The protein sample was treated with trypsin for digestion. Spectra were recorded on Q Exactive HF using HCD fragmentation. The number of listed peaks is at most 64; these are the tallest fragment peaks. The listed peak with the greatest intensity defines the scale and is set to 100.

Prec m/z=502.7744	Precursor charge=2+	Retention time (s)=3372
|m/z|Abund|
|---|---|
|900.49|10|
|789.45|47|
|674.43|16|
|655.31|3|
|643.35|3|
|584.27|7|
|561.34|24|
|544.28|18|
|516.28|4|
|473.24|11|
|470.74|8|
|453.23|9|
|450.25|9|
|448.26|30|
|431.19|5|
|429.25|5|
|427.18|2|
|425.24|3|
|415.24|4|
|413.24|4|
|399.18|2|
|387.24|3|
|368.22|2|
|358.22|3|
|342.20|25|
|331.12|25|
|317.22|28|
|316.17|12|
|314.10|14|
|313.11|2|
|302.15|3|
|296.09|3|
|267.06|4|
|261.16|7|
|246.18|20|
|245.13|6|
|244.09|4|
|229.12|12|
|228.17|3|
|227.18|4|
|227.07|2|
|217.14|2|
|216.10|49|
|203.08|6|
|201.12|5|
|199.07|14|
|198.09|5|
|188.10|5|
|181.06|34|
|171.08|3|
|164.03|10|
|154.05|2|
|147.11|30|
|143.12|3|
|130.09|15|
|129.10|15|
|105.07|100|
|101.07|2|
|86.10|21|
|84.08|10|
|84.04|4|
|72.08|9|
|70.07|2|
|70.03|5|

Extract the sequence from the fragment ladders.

The uncharged mass of the precursor at m/z 502.7744 (2+) is 1003.534 Da.

y ions read from the C-terminal end; the starting point is water plus a proton (19.018):
y1 147.11: +128.09 = K
y2 246.18: +99.07 = V
y3 317.22: +71.04 = A
y4 448.26: +131.04 = M
y5 561.34: +113.08 = L/I
y6 674.43: +113.09 = L/I
y7 789.45: +115.02 = D
From the end of the y ladder to the whole peptide (MH+): 215.09 = a mass that would fit N + T, or Q + S

The b series goes from the N-terminus, and its starting value is a proton (1.007):
b2 216.10: +215.09 = a mass that would fit N + T, or Q + S
b3 331.12: +115.02 = D

Reading, N- to C-terminus: {215.09}DLLMAVK (unresolved stretches are given as masses). L = Leu or Ile.

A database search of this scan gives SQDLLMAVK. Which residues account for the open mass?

SQ weighs 215.091, for the gap of 215.09.
Calculated mass 1003.537 Da; observed 1003.534 Da.

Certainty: confident, 99%
Marked peaks: 72.08 is imm(V), 84.04 is imm(Q-NH3), 84.08 is imm(K-NH3), 86.10 is imm(L/I), 101.07 is imm(Q), 129.10 is y1-H2O, 130.09 is y1-NH3, 147.11 is y1, 188.10 is a2, 198.09 is b2-H2O, 199.07 is b2-NH3, 201.12 is int DL-CO, 203.08 is int MA, 216.10 is b2, 217.14 is int LM-CO, 227.18 is int LL, 228.17 is y2-H2O, 229.12 is int DL, 244.09 is int QD, 245.13 is int LM, 246.18 is y2, 302.15 is int MAV, 313.11 is b3-H2O, 314.10 is b3-NH3, 316.17 is int LMA, 317.22 is y3, 331.12 is b3, 342.20 is int DLL, 358.22 is int LLM, 415.24 is int LMAV, 427.18 is b4-NH3, 429.25 is int LLMA, 448.26 is y4, 450.25 is y8-H2O++, 473.24 is int DLLM, 561.34 is y5, 674.43 is y6, 789.45 is y7, 900.49 is y8-NH3